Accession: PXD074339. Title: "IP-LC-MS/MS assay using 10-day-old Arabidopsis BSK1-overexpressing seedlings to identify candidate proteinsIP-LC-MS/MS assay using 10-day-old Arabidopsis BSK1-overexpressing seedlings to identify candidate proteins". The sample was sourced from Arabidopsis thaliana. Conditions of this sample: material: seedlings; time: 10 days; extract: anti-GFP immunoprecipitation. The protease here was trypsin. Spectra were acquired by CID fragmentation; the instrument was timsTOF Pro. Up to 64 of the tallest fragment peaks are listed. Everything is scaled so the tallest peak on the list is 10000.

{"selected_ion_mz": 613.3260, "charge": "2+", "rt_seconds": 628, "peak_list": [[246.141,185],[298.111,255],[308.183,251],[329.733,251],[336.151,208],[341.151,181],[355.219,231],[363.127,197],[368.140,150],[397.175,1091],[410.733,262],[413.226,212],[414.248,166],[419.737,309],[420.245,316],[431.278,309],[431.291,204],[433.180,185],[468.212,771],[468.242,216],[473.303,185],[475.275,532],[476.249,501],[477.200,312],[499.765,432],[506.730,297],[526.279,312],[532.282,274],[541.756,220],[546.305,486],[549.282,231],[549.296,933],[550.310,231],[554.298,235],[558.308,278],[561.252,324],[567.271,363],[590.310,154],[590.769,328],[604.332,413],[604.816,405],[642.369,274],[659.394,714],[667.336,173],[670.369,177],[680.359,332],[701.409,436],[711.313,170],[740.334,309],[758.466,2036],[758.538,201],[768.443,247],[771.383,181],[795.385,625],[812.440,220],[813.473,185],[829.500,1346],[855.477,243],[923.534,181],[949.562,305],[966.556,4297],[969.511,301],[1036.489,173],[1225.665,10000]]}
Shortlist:
1. [Carbamidomethyl]-AMHAVIDRQK [leaning]
Measured neutral mass: 1224.637 Da
Marked peaks:
* 397.18 = b3
* 414.25 = y3-NH3
* 431.28 = y3
* 468.21 = b4
* 475.28 = y8-NH3^2
* 476.25 = b8^2
* 546.31 = y4
* 549.30 = y9^2
* 567.27 = b5
* 604.33 = p-H2O^2
* 604.82 = p-NH3^2
* 642.37 = y5-NH3
* 659.39 = y5
* 680.36 = b6
* 758.47 = y6
* 795.39 = b7
* 829.50 = y7
* 966.56 = y8
* 1225.67 = p